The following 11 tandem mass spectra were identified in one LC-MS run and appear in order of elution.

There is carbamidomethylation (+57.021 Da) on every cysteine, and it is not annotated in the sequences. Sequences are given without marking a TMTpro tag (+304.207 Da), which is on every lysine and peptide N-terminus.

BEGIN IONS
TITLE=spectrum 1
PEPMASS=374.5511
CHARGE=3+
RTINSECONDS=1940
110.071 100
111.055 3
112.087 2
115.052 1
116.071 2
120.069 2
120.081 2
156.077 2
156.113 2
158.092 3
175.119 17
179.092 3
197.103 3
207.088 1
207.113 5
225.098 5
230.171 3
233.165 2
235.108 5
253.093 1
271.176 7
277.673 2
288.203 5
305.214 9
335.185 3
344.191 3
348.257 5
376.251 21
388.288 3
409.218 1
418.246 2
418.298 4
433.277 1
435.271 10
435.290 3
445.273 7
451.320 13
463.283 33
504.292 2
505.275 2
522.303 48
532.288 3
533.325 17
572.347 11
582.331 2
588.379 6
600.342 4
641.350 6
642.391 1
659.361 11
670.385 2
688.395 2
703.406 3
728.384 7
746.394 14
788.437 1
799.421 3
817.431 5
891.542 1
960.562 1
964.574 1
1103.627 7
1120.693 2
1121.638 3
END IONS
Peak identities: 110.071: imm. H; 522.303: y4; 463.283: b2; 376.251: b1; 175.119: y1; 746.394: y6; 659.361: y5; 572.347: a3; 435.271: y3; 305.214: tag ion; 271.176: y2-NH3; 728.384: y6-H2O; 445.273: b2-H2O; 641.350: y5-H2O; 348.257: a1; 225.098: int SH; 235.108: int SF; 207.113: int SF-CO; 288.203: y2; 600.342: b3; 435.290: a2; 158.092: y1-NH3; 197.103: int SH-CO; 1121.638: p; 335.185: b4-H2O^2; 344.191: b4^2; 504.292: y4-H2O; 120.081: imm. F; 582.331: b3-H2O; 505.275: y4-NH3; 418.246: y3-NH3; 112.087: imm. R-NH3; 207.088: int SH-H2O
Proposed peptide: ASHSFLR
Probability: 99%
PTMs: only the fixed ones; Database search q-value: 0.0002; Taxon: Rattus norvegicus; Stretches of unproven order: none

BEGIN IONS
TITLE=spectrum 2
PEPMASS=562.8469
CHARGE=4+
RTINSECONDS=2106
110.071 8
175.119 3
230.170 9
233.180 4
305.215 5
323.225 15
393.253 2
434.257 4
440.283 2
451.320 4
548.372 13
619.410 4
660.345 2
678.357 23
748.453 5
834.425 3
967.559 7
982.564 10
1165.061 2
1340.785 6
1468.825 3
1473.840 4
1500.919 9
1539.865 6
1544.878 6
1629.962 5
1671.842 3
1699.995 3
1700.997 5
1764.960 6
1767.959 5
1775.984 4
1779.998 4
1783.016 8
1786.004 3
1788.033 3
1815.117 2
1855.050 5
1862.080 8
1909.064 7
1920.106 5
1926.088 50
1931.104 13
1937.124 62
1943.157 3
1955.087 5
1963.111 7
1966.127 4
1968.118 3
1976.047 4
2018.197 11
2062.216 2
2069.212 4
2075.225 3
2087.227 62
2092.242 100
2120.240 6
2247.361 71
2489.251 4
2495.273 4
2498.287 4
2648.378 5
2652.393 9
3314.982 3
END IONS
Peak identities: 548.372: y2; 1500.919: b5; 305.215: tag ion; 748.453: y4; 1629.962: b6; 1700.997: b7; 451.320: y1; 619.410: y3; 434.257: b1; 1815.117: y8
Proposed peptide: ESKKDEAPK
Probability: 90%
PTMs: only the fixed ones; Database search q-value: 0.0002; Taxon: Rattus norvegicus; Stretches of unproven order: S2-D5

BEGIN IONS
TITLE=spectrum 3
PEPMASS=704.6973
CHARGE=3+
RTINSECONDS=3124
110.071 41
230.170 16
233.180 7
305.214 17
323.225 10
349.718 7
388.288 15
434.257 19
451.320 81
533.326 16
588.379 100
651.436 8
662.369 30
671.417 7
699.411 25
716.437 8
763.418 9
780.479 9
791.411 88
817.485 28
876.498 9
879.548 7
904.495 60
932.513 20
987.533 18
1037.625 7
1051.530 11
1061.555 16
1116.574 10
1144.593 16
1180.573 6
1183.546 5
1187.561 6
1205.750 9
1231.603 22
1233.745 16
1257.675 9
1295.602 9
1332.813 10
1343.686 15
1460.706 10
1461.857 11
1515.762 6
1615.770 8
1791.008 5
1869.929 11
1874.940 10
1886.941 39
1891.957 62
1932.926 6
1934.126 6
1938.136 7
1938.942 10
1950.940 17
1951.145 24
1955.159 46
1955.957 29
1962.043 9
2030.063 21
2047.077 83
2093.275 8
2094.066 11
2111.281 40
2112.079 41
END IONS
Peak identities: 588.379: y2; 791.411: b4; 451.320: y1; 904.495: b5; 2112.079: p; 110.071: imm. H; 662.369: b3; 817.485: y4; 699.411: y3-NH3; 1231.603: b8-CH4SO; 932.513: y5; 434.257: b1; 987.533: b6-CH4SO; 305.214: tag ion; 533.326: b2; 1144.593: y7-CH4SO; 1061.555: y6; 1051.530: b6; 1116.574: b7-CH4SO; 1460.706: b10-CH4SO; 1295.602: b8; 763.418: a4; 876.498: a5; 1257.675: y8-CH4SO; 716.437: y3; 1515.762: y10-CH4SO; 1180.573: b7
Proposed peptide: EVEELM[Oxidation]EDTQHK
Probability: 99%
PTMs: oxidation on M6; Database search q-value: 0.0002; Taxon: Rattus norvegicus; Stretches of unproven order: none

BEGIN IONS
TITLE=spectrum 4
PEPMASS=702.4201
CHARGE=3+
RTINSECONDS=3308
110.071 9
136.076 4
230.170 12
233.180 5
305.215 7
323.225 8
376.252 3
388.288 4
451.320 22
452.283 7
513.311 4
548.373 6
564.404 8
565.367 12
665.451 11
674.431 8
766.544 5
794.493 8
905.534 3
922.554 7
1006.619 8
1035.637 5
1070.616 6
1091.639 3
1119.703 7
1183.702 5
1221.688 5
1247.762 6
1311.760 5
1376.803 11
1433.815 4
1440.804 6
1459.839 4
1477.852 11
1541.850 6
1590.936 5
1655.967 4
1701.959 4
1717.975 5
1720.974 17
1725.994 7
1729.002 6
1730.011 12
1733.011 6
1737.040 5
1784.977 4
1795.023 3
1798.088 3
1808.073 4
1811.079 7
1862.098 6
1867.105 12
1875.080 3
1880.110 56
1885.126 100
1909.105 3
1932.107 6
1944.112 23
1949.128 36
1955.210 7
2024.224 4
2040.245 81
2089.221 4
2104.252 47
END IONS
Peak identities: 451.320: y1; 665.451: y3; 1477.852: b8-CH4SO; 1376.803: b7-CH4SO; 794.493: y4; 1006.619: b4-CH4SO; 564.404: y2; 305.215: tag ion; 1119.703: b5-CH4SO; 922.554: y5; 1725.994: y9-H2O; 1247.762: b6-CH4SO; 1541.850: b8; 1070.616: b4; 1440.804: b7; 1590.936: b9-CH4SO; 1035.637: y6; 766.544: a2; 1183.702: b5; 1311.760: b6; 905.534: y5-NH3
Proposed peptide: GKM[Oxidation]ELQETIK
Probability: 90%
PTMs: oxidation on M3; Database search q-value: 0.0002; Taxon: Rattus norvegicus; Stretches of unproven order: G1-E4

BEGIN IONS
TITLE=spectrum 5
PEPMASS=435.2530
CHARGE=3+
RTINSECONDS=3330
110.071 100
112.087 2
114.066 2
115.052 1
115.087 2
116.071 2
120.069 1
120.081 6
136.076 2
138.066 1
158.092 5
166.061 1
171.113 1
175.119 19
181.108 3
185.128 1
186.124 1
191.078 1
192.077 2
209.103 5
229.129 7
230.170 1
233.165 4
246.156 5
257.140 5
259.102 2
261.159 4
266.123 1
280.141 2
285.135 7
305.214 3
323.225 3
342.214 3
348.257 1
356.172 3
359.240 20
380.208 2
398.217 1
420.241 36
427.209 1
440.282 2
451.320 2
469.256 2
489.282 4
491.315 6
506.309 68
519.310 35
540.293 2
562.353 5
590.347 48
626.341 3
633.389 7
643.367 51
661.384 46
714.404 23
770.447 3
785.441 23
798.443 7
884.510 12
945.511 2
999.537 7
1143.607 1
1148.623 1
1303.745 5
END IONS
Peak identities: 110.071: imm. H; 506.309: y4; 643.367: y5; 590.347: b3; 661.384: b4; 420.241: b1; 519.310: b2; 714.404: y6; 785.441: y7; 359.240: y3; 175.119: y1; 884.510: y8; 229.129: y2-NH3; 633.389: a4; 285.135: int HF; 798.443: b5; 120.081: imm. F; 491.315: a2; 246.156: y2; 257.140: int HF-CO; 158.092: y1-NH3; 1303.745: p; 562.353: a3; 209.103: int AH; 489.282: y4-NH3; 233.165: int FL-CO; 261.159: int FL; 770.447: a5; 626.341: y5-NH3; 342.214: y3-NH3; 181.108: int AH-CO; 356.172: int AHF; 305.214: tag ion; 469.256: int AHFL; 280.141: int AAH; 945.511: b6; 112.087: imm. R-NH3; 398.217: int HFL; 427.209: int AAHF; 185.128: int LA; 171.113: int VA
Proposed peptide: DVAAHFLAR
Probability: 99%
PTMs: only the fixed ones; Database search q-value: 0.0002; Stretches of unproven order: none

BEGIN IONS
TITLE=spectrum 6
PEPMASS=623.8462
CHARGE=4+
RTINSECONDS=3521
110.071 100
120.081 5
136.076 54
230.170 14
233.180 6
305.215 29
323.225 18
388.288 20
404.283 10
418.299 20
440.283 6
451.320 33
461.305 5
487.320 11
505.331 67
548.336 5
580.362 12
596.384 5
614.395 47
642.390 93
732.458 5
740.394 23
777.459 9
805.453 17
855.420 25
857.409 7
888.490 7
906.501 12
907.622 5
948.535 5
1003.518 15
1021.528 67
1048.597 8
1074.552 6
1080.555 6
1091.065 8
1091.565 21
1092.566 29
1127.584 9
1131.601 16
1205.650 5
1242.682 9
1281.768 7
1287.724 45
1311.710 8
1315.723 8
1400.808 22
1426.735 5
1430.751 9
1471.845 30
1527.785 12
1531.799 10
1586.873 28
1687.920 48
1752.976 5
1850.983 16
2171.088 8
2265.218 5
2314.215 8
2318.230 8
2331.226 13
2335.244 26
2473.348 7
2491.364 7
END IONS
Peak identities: 110.071: imm. H; 642.390: b3; 1021.528: b6; 505.331: b2; 136.076: imm. Y; 1687.920: y9; 614.395: a3; 1287.724: y5; 451.320: y1; 1471.845: y7; 1092.566: b7; 305.215: tag ion; 1586.873: y8; 855.420: y4; 740.394: y3; 1400.808: y6; 418.299: b1; 805.453: b4; 1850.983: y10; 1003.518: b6-H2O; 580.362: y2; 906.501: b5; 487.320: b2-H2O; 777.459: a4; 888.490: b5-H2O; 1074.552: b7-H2O; 548.336: int KD; 1752.976: b10; 1205.650: b8; 732.458: int DAIK
Proposed peptide: LSHYTDAIKDCEK
Probability: 99%
PTMs: only the fixed ones; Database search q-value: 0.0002; Taxon: Rattus norvegicus; Stretches of unproven order: none

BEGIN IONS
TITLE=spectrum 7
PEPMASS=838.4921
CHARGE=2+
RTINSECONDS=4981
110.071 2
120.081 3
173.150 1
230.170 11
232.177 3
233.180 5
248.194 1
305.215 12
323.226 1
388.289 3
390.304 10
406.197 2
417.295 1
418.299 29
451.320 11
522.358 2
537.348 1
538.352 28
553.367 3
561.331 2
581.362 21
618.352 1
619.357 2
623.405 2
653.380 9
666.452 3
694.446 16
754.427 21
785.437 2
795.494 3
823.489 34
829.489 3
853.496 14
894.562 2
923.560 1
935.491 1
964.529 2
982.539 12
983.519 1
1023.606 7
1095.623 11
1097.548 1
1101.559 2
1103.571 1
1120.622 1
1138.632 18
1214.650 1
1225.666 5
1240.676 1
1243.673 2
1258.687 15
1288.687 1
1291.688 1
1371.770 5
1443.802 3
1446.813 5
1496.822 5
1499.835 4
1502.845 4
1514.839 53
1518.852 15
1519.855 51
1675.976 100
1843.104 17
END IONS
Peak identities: 1675.976: p; 823.489: b4; 418.299: b1; 538.352: y2; 754.427: y4; 581.362: b2; 1138.632: b7; 694.446: b3; 1258.687: y8; 853.496: y5; 305.215: tag ion; 982.539: y6; 451.320: y1; 1095.623: y7; 390.304: a1; 653.380: y3; 1023.606: b6; 1225.666: b8; 553.367: a2; 795.494: a4; 666.452: a3; 829.489: p-H2O^2; 964.529: y6-H2O; 406.197: int YLE; 1240.676: y8-H2O; 1120.622: b7-H2O
Proposed peptide: LYLEVTDSK
Probability: 99%
PTMs: only the fixed ones; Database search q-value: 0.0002; Taxon: Rattus norvegicus; Stretches of unproven order: none

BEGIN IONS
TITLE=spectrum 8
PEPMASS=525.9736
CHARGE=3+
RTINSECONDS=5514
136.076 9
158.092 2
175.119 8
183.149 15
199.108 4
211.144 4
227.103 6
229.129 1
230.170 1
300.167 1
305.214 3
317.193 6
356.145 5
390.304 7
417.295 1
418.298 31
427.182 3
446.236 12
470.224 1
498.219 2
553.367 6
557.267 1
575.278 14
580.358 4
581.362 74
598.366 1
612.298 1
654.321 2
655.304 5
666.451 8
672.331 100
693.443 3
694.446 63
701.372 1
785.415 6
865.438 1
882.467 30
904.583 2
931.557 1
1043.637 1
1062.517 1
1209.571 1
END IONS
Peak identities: 672.331: y6; 581.362: b2; 694.446: b3; 418.298: b1; 882.467: y8; 183.149: int IP-CO; 575.278: y5; 446.236: y4; 136.076: imm. Y; 666.451: a3; 175.119: y1; 390.304: a1; 785.415: y7; 317.193: y3; 553.367: a2; 227.103: int PE; 655.304: y6-NH3; 356.145: int PEE; 199.108: int PE-CO; 211.144: int IP; 427.182: int PEEA; 305.214: tag ion; 158.092: y1-NH3; 498.219: int PEEAA; 904.583: b5; 654.321: y6-H2O; 229.129: y2-NH3; 557.267: y5-H2O; 865.438: y8-NH3; 300.167: y3-NH3
Proposed peptide: IYIPLPEEAAR
Probability: 99%
PTMs: only the fixed ones; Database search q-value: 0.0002; Taxon: Rattus norvegicus; Stretches of unproven order: none

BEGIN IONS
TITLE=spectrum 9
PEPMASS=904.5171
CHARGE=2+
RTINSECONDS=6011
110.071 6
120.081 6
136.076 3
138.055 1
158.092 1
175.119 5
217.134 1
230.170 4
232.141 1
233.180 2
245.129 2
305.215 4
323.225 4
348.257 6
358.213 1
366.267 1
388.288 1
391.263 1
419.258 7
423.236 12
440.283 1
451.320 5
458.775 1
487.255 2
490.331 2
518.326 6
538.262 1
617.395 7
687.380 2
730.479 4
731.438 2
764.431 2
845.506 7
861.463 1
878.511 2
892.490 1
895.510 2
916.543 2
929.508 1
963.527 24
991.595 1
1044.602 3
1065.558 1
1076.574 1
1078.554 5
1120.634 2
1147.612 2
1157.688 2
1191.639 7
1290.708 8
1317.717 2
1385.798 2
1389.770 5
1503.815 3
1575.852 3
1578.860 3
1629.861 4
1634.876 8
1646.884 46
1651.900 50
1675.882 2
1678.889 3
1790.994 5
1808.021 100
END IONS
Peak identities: 1808.021: p; 963.527: y8; 423.236: y3; 1290.708: y11; 419.258: b1; 617.395: b3; 845.506: b5; 1191.639: y10; 518.326: b2; 120.081: imm. F; 1389.770: y12; 1078.554: y9; 175.119: y1; 305.215: tag ion; 730.479: b4; 1044.602: b7; 916.543: b6; 490.331: a2; 1385.798: b10; 895.510: p-H2O^2; 764.431: y6; 1157.688: b8; 538.262: y4; 892.490: y7; 158.092: y1-NH3; 391.263: a1
Proposed peptide: NVVIDAQLLDFTR
Probability: 99%
PTMs: only the fixed ones; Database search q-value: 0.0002; Stretches of unproven order: F11-T12

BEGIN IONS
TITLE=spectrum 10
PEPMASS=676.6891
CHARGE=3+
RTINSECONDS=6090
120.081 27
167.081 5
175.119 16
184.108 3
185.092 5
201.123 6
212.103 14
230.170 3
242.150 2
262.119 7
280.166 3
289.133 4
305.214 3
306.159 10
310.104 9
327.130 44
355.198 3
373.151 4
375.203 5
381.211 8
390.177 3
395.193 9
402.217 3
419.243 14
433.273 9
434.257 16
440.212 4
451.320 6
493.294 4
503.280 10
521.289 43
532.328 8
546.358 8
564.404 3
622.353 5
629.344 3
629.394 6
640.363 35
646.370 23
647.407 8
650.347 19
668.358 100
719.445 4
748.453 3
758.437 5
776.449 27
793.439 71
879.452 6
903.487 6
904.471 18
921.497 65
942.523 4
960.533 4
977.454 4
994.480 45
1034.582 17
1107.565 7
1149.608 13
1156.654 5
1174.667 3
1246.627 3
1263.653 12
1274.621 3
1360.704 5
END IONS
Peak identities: 668.358: b3; 793.439: y6; 921.497: y7; 994.480: b6; 327.130: int PND; 521.289: b2; 640.363: a3; 120.081: imm. F; 646.370: y5; 650.347: b3-H2O; 904.471: y7-NH3; 1034.582: y8; 434.257: b1; 175.119: y1; 212.103: int PN; 419.243: y3; 1149.608: y9; 1263.653: y10; 306.159: y2; 503.280: b2-H2O; 532.328: y4; 1107.565: b7; 262.119: int FN; 879.452: b5; 1360.704: y11; 375.203: int FNI; 440.212: int PNDL; 289.133: y2-NH3; 493.294: a2; 977.454: b6-NH3; 629.344: y5-NH3; 402.217: y3-NH3; 1246.627: y10-NH3; 305.214: tag ion; 390.177: int QFN; 184.108: int PN-CO; 242.150: int LQ
Proposed peptide: ESFPNDLQFNILMR
Probability: 99%
PTMs: only the fixed ones; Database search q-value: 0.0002; Taxon: Rattus norvegicus; Stretches of unproven order: none

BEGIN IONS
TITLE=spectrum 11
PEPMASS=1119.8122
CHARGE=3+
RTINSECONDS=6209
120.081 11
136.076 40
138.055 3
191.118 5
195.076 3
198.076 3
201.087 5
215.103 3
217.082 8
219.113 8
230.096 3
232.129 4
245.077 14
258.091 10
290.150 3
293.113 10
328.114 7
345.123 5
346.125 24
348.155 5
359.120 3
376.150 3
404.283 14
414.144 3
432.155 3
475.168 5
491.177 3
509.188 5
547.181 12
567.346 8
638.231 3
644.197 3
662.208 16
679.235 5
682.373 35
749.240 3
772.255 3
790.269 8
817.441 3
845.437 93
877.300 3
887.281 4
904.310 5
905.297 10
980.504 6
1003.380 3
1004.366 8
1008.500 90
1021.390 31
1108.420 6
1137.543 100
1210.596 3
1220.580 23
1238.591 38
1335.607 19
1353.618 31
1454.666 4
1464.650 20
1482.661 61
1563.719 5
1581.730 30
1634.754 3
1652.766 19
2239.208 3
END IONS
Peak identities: 1137.543: b6; 845.437: b4; 1008.500: b5; 1482.661: b9; 136.076: imm. Y; 1238.591: b7; 682.373: b3; 1353.618: b8; 1021.390: y9; 1581.730: b10; 346.125: int ETD; 1220.580: b7-H2O; 1464.650: b9-H2O; 1652.766: b11; 1335.607: b8-H2O; 662.208: int PCSSDD; 245.077: int DE; 404.283: b1; 547.181: int PCSSD; 120.081: imm. F; 293.113: int YE; 258.091: int PC; 567.346: b2; 217.082: int TD; 1004.366: y9-NH3; 219.113: int AF; 328.114: int ETD-H2O; 1108.420: y10; 980.504: a5; 345.123: int SPC; 191.118: int AF-CO; 1563.719: b10-H2O; 348.155: int FAE; 201.087: int AE; 475.168: int ETDE; 509.188: int YETD; 232.129: y2; 1454.666: a9; 215.103: y2-NH3; 432.155: int SSPC; 817.441: a4; 230.096: int PC-CO; 290.150: int AFA; 1003.380: y9-H2O; 359.120: int DDQ; 1634.754: b11-H2O; 1210.596: a7
Proposed peptide: VYDYYETDEVAFAEYSSPCSSDDQNV
Probability: 99%
PTMs: only the fixed ones; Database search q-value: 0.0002; Stretches of unproven order: F12-S16, P18-Q24, N25-V26

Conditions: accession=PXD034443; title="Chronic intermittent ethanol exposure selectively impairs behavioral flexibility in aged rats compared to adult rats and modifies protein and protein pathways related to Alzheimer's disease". organism=Rattus norvegicus. Sample conditions: material: hippocampus; time: young adult (8 weeks old at start); tmt mix: ethanol gavage and water gavage rats; fraction: 6. Digestion enzyme: trypsin. MS used: Q Exactive HF.